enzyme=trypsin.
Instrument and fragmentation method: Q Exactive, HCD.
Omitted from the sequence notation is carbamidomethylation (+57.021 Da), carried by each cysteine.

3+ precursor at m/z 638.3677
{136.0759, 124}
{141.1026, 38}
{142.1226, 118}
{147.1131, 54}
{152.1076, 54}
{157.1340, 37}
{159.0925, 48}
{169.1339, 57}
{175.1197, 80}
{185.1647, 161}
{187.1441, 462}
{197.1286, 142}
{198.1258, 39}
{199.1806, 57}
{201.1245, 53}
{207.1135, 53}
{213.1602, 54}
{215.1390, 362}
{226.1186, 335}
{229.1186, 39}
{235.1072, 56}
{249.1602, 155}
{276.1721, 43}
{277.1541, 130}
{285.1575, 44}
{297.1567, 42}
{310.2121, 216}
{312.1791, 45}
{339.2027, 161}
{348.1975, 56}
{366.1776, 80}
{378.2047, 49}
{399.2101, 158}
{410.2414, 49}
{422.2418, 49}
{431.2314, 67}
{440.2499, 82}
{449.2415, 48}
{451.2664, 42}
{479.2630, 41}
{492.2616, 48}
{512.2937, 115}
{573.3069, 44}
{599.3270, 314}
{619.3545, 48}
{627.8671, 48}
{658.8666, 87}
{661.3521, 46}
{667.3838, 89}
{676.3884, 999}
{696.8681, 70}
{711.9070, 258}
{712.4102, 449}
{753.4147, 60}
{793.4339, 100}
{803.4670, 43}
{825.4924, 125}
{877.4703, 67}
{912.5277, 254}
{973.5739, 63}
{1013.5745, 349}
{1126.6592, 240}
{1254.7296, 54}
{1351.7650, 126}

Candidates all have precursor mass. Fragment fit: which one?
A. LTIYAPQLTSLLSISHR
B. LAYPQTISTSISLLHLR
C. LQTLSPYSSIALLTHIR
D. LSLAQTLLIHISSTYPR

LTIYAPQLTSLLSISHR, labeled A. Totals of matched b and y ions: 16 for A, 4 for B, 1 for C and 2 for D.

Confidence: high
Peak assignments: {"136.0759": "immonium Y", "175.1197": "y1", "187.1441": "a2", "197.1286": "b2-H2O", "198.1258": "int. PQ-CO", "201.1245": "int. SL", "207.1135": "int. YA-CO", "215.1390": "b2", "226.1186": "int. PQ", "235.1072": "int. YA", "249.1602": "int. IY-CO", "277.1541": "int. IY", "297.1567": "int. APQ", "310.2121": "b3-H2O", "312.1791": "y2", "339.2027": "int. PQL", "348.1975": "y6-NH3^2", "378.2047": "int. TIY", "399.2101": "y3", "410.2414": "int. APQL", "440.2499": "int. PQLT", "449.2415": "int. TIYA", "512.2937": "y4", "599.3270": "y5", "619.3545": "y11-NH3^2", "627.8671": "y11^2", "667.3838": "y12-H2O^2", "676.3884": "y12^2", "711.9070": "y13^2", "712.4102": "y6", "793.4339": "y14^2", "825.4924": "y7", "912.5277": "y8", "1013.5745": "y9", "1126.6592": "y10", "1351.7650": "y12"}